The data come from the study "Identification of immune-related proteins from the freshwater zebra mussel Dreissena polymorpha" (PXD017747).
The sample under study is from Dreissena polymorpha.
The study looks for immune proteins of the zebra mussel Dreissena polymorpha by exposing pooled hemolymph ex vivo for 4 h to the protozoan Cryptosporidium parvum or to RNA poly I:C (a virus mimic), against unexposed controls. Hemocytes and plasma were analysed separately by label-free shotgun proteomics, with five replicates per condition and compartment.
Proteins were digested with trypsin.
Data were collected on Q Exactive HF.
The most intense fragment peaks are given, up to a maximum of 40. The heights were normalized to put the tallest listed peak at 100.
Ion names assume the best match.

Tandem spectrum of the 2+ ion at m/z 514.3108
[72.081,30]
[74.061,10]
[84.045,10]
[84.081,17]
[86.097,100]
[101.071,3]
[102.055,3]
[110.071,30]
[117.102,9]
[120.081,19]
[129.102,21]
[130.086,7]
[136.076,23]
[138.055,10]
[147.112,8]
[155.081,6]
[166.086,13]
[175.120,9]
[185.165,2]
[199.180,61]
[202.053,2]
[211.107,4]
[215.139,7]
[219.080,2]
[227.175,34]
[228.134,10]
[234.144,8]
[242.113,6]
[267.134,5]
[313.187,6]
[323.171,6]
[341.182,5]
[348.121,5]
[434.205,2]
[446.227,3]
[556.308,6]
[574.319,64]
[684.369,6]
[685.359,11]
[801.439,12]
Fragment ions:
  72.081 imm(V)
  84.045 imm(Q-NH3)
  84.081 imm(K-NH3)
  86.097 imm(L/I)
  101.071 imm(Q)
  129.102 y1-H2O
  130.086 y1-NH3
  147.112 y1
  155.081 internal-PG
  199.180 a2
  227.175 b2
  228.134 internal-VQ
  234.144 y2
  242.113 internal-PGS
  341.182 internal-PGSV
  556.308 y6-H2O
  574.319 y6
  684.369 y7-H2O
  801.439 y8
Top candidate: LIVQPGSVSK [fairly confident, 90%]
Modifications: none
Share of listed intensity explained: 70%
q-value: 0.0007